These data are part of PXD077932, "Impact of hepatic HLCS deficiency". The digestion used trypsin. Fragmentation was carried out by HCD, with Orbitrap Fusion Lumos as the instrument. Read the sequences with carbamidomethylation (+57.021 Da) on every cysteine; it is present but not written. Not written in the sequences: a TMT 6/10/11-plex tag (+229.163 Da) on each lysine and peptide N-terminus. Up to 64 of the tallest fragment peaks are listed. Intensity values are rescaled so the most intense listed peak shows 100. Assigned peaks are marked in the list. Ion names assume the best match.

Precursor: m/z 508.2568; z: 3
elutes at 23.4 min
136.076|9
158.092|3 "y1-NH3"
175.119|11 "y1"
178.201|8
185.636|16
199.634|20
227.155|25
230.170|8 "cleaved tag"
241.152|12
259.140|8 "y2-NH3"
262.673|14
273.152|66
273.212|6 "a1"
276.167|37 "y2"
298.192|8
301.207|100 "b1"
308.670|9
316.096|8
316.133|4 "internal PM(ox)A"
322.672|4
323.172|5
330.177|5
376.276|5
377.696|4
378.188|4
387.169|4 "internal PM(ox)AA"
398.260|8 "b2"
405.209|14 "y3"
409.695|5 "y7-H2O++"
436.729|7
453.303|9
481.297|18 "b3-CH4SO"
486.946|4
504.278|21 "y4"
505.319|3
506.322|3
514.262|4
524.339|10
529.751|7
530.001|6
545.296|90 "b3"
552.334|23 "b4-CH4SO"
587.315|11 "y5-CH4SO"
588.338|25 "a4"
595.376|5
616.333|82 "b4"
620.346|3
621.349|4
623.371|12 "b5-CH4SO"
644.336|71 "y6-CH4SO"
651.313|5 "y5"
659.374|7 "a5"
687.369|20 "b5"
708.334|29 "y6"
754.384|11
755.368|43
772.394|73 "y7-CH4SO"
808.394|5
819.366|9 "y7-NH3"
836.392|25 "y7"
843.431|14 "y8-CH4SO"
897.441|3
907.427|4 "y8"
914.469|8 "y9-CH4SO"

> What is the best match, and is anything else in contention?
- APM(ox)AAQGM(ox)VETR [99%]

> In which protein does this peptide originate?
Guanine nucleotide-binding protein subunit alpha-13 (Gna13, P27601), residues 129 to 140.

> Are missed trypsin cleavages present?
None were missed.